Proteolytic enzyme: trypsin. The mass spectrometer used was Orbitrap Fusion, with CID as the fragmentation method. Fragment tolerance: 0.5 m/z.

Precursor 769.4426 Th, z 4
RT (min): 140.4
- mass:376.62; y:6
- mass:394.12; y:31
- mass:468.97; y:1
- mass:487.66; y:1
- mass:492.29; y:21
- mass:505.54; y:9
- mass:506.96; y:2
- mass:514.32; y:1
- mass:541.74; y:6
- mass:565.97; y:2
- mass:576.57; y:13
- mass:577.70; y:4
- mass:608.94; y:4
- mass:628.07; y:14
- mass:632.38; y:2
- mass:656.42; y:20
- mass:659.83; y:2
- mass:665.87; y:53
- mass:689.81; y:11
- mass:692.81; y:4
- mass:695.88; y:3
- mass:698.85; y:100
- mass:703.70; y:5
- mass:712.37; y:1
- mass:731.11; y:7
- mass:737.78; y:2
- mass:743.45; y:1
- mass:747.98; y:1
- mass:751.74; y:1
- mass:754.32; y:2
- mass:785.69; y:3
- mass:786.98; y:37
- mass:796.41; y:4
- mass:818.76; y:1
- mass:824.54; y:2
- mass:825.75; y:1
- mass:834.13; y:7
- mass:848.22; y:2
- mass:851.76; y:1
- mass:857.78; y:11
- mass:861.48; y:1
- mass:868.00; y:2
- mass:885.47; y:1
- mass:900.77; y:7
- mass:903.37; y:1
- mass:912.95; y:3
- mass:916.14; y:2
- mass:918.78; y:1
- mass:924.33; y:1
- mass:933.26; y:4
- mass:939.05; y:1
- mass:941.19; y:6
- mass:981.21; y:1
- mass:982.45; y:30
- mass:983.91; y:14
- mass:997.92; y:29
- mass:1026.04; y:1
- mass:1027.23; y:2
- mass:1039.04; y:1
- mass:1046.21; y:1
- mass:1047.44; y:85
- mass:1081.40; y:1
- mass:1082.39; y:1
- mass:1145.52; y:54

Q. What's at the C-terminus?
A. Residue: lysine (K).

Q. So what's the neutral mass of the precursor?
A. Subtract 1.00728 from the m/z and multiply the result by 4: 3073.741 Da.

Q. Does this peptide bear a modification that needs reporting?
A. Yes. What should be reported: a TMT 6/10/11-plex tag on the N-terminus, a TMT 6/10/11-plex tag on K8, carbamidomethylation on C10 and a TMT 6/10/11-plex tag on K21.

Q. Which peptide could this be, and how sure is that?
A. [+229.1629]-HPLTQELK[+229.1629]EC[+57.0215]EGIVPVPLAEK[+229.1629]
Est. probability: 0.99
Other candidates: -

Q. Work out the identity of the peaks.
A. 376.62 is y1 | 394.12 is y5^2+ | 492.29 is y7^2+ | 505.54 is y2 | 541.74 is y8^2+ | 576.57 is y3 | 628.07 is b12^3+ | 689.81 is y4 | 698.85 is b14^3+ | 703.70 is b8^2+ | 786.98 is y5 | 848.22 is b10^2+ | 857.78 is b19^3+ | 912.95 is b11^2+ | 941.19 is b12^2+ | 997.92 is b13^2+ | 1047.44 is b14^2+ | 1145.52 is b16^2+